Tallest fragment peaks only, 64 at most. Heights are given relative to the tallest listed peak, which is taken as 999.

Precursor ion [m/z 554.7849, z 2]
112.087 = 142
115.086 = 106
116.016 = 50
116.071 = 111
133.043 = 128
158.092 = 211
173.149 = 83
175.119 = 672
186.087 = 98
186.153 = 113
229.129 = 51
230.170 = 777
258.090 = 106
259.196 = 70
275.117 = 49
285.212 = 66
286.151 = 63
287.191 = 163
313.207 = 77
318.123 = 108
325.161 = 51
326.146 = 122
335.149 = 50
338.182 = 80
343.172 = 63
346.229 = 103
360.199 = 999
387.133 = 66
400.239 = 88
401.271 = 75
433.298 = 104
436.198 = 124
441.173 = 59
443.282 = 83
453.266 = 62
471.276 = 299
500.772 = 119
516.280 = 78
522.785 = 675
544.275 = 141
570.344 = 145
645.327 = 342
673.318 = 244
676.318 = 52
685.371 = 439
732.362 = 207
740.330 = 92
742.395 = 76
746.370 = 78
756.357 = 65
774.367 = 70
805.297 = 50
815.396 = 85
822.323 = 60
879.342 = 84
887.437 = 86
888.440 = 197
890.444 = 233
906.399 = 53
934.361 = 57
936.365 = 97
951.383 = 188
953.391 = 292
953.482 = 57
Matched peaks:
y1 +R: 175.119
y3 +GQ: 360.199
y6 +AVD: 645.327
y7 +S: 732.362
y1-NH3: 158.092
y2-NH3: 286.151
y3-NH3: 343.172
b2-CH4SO: 400.239
b3-CH4SO: 471.276
b4-CH4SO: 570.344
b5-CH4SO: 685.371
b6-CH4SO: 742.395
precursor-CH4SO(2+): 522.785
R-NH3 immonium: 112.087
cleaved tag: 230.170
Best hit: (tmt)-M(ox)SAVDGQR
Est. probability: 0.98
Modifications: a TMT 6/10/11-plex tag on the N-terminus and oxidation on M1; Molecular formula: C41[13C]4H78N13[15N]O16S; Monoisotopic mass: 1107.5545 Da; Error: +0.6 ppm; Share of listed intensity explained: 52%; Backbone bonds with an ion: 4 of 7; Source protein: DNA mismatch repair protein Msh2 (MSH2, P43246); Location: 152-159; Measured neutral mass: 1107.555 Da; Stretches of unproven order: A3-D5, G6-Q7
Probably co-isolated: (tmt)-GPC(cam)ETC(cam)R/2 at m/z 554.76, with y2 335.149, y3 436.198, b3 544.275, b4 673.318, b5 774.367, y6 822.323

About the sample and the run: Sample: Homo sapiens. Sample details: strain: KKU-055; material: biliary tract cancer cells; extract: whole proteome. The proteins had been digested by trypsin. These spectra were measured on Q Exactive.